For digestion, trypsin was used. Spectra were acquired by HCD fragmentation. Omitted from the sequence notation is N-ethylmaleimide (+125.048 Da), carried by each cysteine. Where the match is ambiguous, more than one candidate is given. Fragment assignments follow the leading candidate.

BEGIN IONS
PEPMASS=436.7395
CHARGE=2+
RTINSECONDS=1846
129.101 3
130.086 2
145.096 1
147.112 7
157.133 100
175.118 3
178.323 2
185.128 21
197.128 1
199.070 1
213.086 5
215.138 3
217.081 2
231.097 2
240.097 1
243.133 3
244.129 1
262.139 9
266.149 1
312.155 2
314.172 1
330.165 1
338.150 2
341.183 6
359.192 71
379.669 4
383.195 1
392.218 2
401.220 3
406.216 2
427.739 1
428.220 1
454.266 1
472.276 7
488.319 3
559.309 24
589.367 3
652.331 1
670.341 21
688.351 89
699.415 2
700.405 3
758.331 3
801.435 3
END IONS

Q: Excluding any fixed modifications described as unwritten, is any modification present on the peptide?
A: No, none to report.

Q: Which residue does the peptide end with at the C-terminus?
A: Lysine (K).

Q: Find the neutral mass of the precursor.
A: It comes to 871.464 Da, via (m/z − 1.00728) × 2.

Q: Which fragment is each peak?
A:
ion	m/z
y1	147.112
y2	262.139
y3	359.192
y4	472.276
y5	559.309
y6	688.351
y7	801.435
y7^2	401.220
b2	185.128
b3	314.172
y1-H2O	129.101
y1-NH3	130.086
y2-H2O	244.129
y3-H2O	341.183
y4-H2O	454.266
y6-H2O	670.341
y7-H2O^2	392.218
b4-H2O	383.195
a2	157.133
prec-H2O^2	427.739
int. ES-H2O	199.070
int. PD	213.086
int. IE-CO	215.138
int. ES	217.081
int. IE	243.133
int. IES-H2O	312.155
int. IES	330.165

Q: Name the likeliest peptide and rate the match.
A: AIESLPDK
Match probability: 0.99

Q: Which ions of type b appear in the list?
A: b2 and b3.

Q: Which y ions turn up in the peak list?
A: y1, y2, y3, y4, y5, y6 and y7.

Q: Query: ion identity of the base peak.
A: At m/z 157.133: a2, corresponding to the first 2 residues (AI), charge 1+, minus CO.